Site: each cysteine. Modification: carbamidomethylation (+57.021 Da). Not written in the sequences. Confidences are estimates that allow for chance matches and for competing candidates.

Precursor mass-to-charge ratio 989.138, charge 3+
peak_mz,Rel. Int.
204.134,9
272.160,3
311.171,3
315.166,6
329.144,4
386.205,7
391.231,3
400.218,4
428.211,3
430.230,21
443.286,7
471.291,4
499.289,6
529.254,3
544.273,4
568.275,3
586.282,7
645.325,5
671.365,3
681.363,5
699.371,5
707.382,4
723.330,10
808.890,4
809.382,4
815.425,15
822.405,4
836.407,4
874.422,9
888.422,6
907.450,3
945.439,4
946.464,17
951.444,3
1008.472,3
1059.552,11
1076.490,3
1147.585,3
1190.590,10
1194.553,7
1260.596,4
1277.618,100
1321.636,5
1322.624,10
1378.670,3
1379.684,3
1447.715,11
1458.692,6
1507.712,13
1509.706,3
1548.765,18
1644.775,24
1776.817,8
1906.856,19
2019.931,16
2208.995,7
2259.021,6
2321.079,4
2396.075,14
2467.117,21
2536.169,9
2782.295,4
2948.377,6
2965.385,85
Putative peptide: IASNIAHDEGWLAEHMMIMGLTNPEGK (confidence 99%)
Formula: C128H201N35O40S3; Calculated monoisotopic mass: 2964.3932 Da; Backbone bonds with an ion: 20 of 26; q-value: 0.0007; Protein's organism: Nematostella vectensis; Measured neutral mass: 2964.392 Da; Order not shown by the fragments: I1-S3, L12-A13, G20-L21, P24-E25, G26-K27
Interpreted peaks: 204.134 y2+, 272.160 b3+, 315.166 y3-H2O+, 386.205 b4+, 430.230 y4+, 471.291 a5+, 499.289 b5+, 544.273 y5+, 645.325 y6+, 707.382 b7+, 815.425 y8+, 822.405 b8+, 888.422 b16++, 946.464 y9+, 951.444 b9+, 1008.472 b10+, 1059.552 y10+, 1190.590 y11+, 1194.553 b11+, 1321.636 y12+, 1378.670 b13+, 1379.684 b13+ 13C, 1458.692 y13+, 1507.712 b14+, 1644.775 b15+, 1906.856 b17+, 2019.931 b18+, 2259.021 y20+, 2321.079 b21+, 2396.075 y21+, 2467.117 y22+, 2536.169 b23+, 2965.385 parent+

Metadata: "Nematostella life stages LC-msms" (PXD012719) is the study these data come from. The sample is from Nematostella vectensis. Digest: trypsin. Recorded on Q Exactive. The software merged each recognised isotope cluster into one peak at charge 1.